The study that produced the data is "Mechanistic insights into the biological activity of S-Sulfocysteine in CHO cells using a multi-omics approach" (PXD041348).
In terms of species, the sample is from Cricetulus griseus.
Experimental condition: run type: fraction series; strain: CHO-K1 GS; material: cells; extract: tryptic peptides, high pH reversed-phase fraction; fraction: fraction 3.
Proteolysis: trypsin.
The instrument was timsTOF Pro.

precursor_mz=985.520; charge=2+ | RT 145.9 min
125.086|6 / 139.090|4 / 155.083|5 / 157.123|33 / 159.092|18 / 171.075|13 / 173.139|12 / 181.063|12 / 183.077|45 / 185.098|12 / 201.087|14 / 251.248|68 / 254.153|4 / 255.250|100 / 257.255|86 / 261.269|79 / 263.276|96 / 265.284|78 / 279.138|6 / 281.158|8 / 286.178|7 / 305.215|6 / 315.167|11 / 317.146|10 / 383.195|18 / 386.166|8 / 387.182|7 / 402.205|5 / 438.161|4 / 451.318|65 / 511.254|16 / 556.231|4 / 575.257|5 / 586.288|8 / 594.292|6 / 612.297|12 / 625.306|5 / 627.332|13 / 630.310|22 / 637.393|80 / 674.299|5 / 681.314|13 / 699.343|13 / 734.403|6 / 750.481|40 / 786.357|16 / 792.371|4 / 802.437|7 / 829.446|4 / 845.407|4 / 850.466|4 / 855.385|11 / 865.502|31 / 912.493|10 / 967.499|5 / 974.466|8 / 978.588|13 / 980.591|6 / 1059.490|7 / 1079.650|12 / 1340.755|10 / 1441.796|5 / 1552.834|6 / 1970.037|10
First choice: (ac)-SALSQTSSSTLDLWK(tmtpro)
Match confidence: 0.99
Elemental formula: C80[13C]7H141N19[15N]2O30; Observed mass: 1969.025 Da; Order not fixed by the main ion series: S1-A2, L3-Q5
Assigned peaks:
159.092 → imm W
183.077 → b_2-H2O
201.087 → b_2
286.178 → a_3
305.215 → whole tag
317.146 → internal SQT
383.195 → b_4-H2O
451.318 → y_1
511.254 → b_5-H2O
612.297 → b_6-H2O
630.310 → b_6
637.393 → y_2
699.343 → b_7-H2O
750.481 → y_3
786.357 → b_8-H2O
865.502 → y_4
912.493 → y_14-NH3^2
978.588 → y_5
1079.650 → y_6
1340.755 → y_9
1441.796 → y_10
1552.834 → y_11-NH3
1970.037 → prec